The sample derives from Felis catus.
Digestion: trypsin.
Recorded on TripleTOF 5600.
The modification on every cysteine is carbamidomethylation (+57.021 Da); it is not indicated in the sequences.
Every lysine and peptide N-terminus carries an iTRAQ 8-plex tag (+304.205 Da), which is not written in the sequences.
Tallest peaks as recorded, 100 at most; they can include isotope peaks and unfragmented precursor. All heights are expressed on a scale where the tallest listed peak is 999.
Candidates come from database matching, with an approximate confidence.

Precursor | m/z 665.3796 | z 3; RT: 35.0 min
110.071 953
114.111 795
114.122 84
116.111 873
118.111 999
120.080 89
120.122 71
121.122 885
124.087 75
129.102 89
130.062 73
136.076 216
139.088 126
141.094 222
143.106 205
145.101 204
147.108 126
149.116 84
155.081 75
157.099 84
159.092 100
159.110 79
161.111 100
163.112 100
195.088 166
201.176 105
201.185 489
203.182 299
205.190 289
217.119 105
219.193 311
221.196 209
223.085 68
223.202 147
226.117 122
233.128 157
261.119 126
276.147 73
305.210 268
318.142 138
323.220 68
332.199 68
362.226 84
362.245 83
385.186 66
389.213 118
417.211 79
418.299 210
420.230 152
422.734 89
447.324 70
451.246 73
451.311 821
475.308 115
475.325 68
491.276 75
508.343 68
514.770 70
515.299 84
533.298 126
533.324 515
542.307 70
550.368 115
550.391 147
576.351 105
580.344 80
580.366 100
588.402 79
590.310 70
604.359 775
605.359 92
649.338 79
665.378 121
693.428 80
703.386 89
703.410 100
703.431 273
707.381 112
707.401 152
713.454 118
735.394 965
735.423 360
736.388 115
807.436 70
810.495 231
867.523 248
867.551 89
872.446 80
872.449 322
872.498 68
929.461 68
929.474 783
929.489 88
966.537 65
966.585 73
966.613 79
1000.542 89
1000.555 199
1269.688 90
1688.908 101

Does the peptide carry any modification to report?
The answer is no.

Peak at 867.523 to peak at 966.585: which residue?
Peak-to-peak difference 99.062; matches valine (V), residue mass 99.068.

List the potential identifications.
IDAMHGVVGPYVK
Chance of being right: 99%

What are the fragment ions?
* 110.071 = immonium H
* 114.111 = reporter ion
* 114.122 = reporter ion
* 116.111 = reporter ion
* 118.111 = reporter ion
* 120.122 = reporter ion
* 121.122 = reporter ion
* 136.076 = immonium Y
* 305.210 = tag ion
* 318.142 = internal-GPY
* 417.211 = internal-VGPY
* 418.299 = b1
* 451.311 = y1
* 514.770 = b7 2+
* 515.299 = b2-H2O
* 533.324 = b2
* 550.391 = y2
* 576.351 = a3
* 604.359 = b3
* 605.359 = b3 13C
* 665.378 = precursor 3+
* 707.401 = a4
* 713.454 = y3
* 735.394 = b4
* 810.495 = y4
* 867.523 = y5
* 872.449 = b5
* 929.474 = b6
* 966.585 = y6

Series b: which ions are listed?
b1, b2, b3, b4, b5, b6 and b7.

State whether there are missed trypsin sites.
There are none.

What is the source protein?
Phosphoglucomutase 1 (PGM1, A0ABI7YEA0), residues 240 to 252.